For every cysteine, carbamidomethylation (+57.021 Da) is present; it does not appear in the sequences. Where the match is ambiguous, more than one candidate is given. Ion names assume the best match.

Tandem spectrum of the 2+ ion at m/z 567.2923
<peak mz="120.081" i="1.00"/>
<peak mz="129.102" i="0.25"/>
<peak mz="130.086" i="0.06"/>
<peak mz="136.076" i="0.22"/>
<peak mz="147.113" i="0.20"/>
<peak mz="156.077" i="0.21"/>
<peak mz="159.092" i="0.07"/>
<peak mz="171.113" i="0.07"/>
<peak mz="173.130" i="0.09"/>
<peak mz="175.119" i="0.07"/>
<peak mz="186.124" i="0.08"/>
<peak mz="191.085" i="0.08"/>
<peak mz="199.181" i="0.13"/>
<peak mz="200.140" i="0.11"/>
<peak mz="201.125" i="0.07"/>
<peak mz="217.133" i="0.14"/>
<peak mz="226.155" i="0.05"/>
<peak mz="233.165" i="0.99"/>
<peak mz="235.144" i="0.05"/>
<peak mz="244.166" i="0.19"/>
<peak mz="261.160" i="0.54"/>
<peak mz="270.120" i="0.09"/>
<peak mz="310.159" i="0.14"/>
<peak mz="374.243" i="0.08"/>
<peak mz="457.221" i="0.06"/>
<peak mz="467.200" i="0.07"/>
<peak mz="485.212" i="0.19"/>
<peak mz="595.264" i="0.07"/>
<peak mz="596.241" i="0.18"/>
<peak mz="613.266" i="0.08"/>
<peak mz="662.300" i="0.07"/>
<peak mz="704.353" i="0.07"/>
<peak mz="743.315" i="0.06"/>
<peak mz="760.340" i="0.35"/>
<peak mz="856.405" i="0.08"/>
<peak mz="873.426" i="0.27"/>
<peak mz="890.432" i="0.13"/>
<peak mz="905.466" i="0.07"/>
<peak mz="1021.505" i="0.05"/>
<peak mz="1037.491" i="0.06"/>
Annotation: 156.077: y1 +H, 270.120: y2 +N, 485.212: y4 +NT, 613.266: y5 +Q, 760.340: y6 +F, 873.426: y7 +L, 261.160: b2 +LF, 374.243: b3 +L, 467.200: y4-H2O, 595.264: y5-H2O, 596.241: y5-NH3, 743.315: y6-NH3, 856.405: y7-NH3, 233.165: a2, 120.081: imm F
Leading candidate: LFLFQNTNH
Estimated probability: 99%
PTMs: none | Share of listed intensity explained: 62% | Backbone bonds with an ion: 6 of 8 | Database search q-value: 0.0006 | Precursor neutral mass: 1132.570 Da | Peptide ends: one end was not made by the enzyme | Order taken from the database: L1-F2, N6-T7

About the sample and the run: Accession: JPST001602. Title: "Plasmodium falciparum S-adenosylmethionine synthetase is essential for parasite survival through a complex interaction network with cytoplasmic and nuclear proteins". The protease here was trypsin. How were the ions fragmented? By HCD.